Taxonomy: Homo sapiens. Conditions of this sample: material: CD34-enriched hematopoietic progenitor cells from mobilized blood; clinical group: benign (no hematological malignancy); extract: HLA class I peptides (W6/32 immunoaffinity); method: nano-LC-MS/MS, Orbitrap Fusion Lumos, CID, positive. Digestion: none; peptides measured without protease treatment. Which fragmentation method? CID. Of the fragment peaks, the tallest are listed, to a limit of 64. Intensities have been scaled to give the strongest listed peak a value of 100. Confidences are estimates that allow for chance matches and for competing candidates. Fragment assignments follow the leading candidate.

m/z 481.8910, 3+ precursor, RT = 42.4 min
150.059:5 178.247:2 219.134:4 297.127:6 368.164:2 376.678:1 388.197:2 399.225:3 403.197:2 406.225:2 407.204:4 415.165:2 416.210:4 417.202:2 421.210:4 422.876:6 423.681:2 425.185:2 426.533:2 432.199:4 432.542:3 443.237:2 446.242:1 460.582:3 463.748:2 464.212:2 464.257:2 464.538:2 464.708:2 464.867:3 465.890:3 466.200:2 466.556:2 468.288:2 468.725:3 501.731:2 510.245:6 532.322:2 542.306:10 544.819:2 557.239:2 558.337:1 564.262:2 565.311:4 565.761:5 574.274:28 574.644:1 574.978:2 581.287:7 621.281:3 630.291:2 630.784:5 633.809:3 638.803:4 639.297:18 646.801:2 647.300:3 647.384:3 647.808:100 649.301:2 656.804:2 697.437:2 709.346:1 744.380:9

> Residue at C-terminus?
Methionine [M].

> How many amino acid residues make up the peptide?
Length: 10 residues.

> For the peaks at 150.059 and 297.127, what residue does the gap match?
It works out to 147.068, which fits phenylalanine (F) (residue mass 147.068).

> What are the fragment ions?
150.059: y1 +M; 297.127: y2 +F; 425.185: y3 +Q; 581.287: y4 +R; 709.346: y5 +Q; 621.281: b4; 368.164: b5++ +N; 432.199: b6++ +Q; 510.245: b7++ +R; 574.274: b8++ +Q; 647.808: b9++ +F; 564.262: y4-NH3; 423.681: b6-NH3++; 501.731: b7-NH3++; 565.761: b8-NH3++; 638.803: b9-H2O++; 639.297: b9-NH3++

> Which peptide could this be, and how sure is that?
{"WRYDNQRQFM": 0.99}

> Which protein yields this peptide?
Neutrophil collagenase (MMP8, P22894), residues 396 to 405.

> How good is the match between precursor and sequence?
That is an error of -0.1 ppm, since the calculated m/z is 481.8911.